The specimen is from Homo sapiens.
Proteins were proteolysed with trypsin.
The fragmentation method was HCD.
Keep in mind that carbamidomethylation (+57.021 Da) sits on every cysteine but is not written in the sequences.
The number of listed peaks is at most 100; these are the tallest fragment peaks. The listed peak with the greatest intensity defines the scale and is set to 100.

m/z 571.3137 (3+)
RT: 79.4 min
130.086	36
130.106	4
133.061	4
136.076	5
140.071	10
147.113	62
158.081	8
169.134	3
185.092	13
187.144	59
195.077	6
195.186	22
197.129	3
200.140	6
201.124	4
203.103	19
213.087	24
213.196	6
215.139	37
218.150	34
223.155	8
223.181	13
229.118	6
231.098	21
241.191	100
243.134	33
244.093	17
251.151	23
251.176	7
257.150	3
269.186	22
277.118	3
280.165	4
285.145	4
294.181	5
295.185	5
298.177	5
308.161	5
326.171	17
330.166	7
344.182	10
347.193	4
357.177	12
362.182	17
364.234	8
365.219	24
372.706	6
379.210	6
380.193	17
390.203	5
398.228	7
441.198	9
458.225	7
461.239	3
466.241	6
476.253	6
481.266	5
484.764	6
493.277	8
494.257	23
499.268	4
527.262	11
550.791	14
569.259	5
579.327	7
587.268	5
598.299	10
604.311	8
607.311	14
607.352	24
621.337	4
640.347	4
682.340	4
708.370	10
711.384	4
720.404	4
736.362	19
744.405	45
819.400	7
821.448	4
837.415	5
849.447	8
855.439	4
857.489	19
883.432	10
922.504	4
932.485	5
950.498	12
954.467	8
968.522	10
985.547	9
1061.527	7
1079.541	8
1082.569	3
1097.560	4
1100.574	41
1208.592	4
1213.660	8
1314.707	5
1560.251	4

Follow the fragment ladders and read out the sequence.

For precursor m/z 571.3137 and charge 3+: neutral mass 1710.919 Da.

With water plus a proton (19.018) as the starting point, the y ladder from the C-terminus reads:
y1 147.113: +128.095 = K
y2 218.150: +71.037 = A
y3 365.219: +147.069 = F
y4 494.257: +129.038 = E
y6 744.405: +250.148 = possibly H + L/I
y7 857.489: +113.084 = L/I
y8 985.547: +128.058 = Q
y9 1100.574: +115.027 = D
y10 1213.660: +113.086 = L/I
y11 1314.707: +101.047 = T
From the final y ion to the full peptide (MH+): 397.22 = a gap, not read here

Beginning at a proton (1.007), read the b ions from the N-terminus:
b? 269.186: +268.179 = a gap, not read here
b? 398.228: +129.042 = E
b? 855.439: +457.211 = a gap, not read here
b? 968.522: +113.083 = L/I

Putting the steps together: <268.179>ETLDQL<250.148>EFAK. This is not a full sequence. L stands for leucine or isoleucine, which have the same mass.

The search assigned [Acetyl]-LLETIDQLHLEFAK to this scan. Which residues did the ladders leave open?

The gap of 268.179 is [Acetyl]-LL, calculated 268.179.
The gap of 250.148 is HL, calculated 250.143.
The peptide's calculated mass is 1710.919 Da.

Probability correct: 0.99
Fragment assignments:
147.113: y1 +K
218.150: y2 +A
365.219: y3 +F
494.257: y4 +E
744.405: y6 +HL
372.706: y6^2+
857.489: y7 +L
985.547: y8 +Q
493.277: y8^2+
1100.574: y9 +D
550.791: y9^2+
1213.660: y10 +I
1314.707: y11 +T
269.186: b2 +[Acetyl]-LL
398.228: b3 +E
855.439: b7
968.522: b8 +L
130.086: y1-NH3
200.140: y2-H2O
201.124: y2-NH3
476.253: y4-H2O
484.764: y8-NH3^2+
1082.569: y9-H2O
251.176: b2-H2O
481.266: b4-H2O
241.191: a2
187.144: internal TI-CO
197.129: internal TI-H2O
203.103: internal ET-CO
213.087: internal ET-H2O
215.139: internal TI
223.155: internal LH-CO
229.118: internal ID
231.098: internal ET
243.134: internal LE
244.093: internal DQ
251.151: internal LH
277.118: internal EF
326.171: internal LET-H2O
330.166: internal TID
344.182: internal LET
357.177: internal IDQ
362.182: internal HLE-H2O
364.234: internal LHL
379.210: internal QLH
380.193: internal HLE
390.203: internal LEF
458.225: internal TIDQ
461.239: internal LEFA
527.262: internal HLEF